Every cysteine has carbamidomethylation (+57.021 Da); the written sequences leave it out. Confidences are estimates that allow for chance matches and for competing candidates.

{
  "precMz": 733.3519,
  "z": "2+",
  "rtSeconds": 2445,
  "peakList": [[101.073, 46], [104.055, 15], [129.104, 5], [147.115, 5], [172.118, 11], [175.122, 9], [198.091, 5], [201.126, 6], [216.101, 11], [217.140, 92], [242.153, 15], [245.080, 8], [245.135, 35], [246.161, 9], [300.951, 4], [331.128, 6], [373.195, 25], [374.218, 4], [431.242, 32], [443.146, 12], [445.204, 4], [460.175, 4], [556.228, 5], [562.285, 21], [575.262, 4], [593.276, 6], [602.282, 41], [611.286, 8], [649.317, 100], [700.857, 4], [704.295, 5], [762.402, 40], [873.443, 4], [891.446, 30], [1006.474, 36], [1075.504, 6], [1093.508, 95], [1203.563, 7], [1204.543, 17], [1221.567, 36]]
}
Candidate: MLQSDEISMGQAR, probability 99%
PTMs: none
Error: +13.1 ppm
Backbone bonds with an ion: 11 of 12
Protein: ParB/RepB/Spo0J family partition protein (RAK27_13050, A0AAW9K135)
Location: 179-191
Observed mass: 1464.689 Da
What each peak is: 175.122 y1; 246.161 y2; 374.218 y3; 431.242 y4; 562.285 y5; 649.317 y6; 762.402 y7; 891.446 y8; 1006.474 y9; 1093.508 y10; 1221.567 y11; 611.286 y11(2+); 245.135 b2; 373.195 b3; 575.262 b5; 704.295 b6; 873.443 y8-H2O; 1075.504 y10-H2O; 1203.563 y11-H2O; 1204.543 y11-NH3; 602.282 y11-H2O(2+); 217.140 a2; 198.091 internal QS-H2O; 201.126 internal IS; 216.101 internal QS; 242.153 internal LQ; 245.080 internal DE; 331.128 internal QSD; 460.175 internal QSDE; 101.073 imm Q; 104.055 imm M

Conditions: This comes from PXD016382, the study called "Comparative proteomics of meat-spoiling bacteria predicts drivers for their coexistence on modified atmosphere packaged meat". Experimental condition: material: bacterial cells; medium: meat simulation medium; time: exponential growth phase. Enzyme used for proteolysis: trypsin. The instrument in this experiment was Q Exactive HF-X; ions were fragmented by HCD.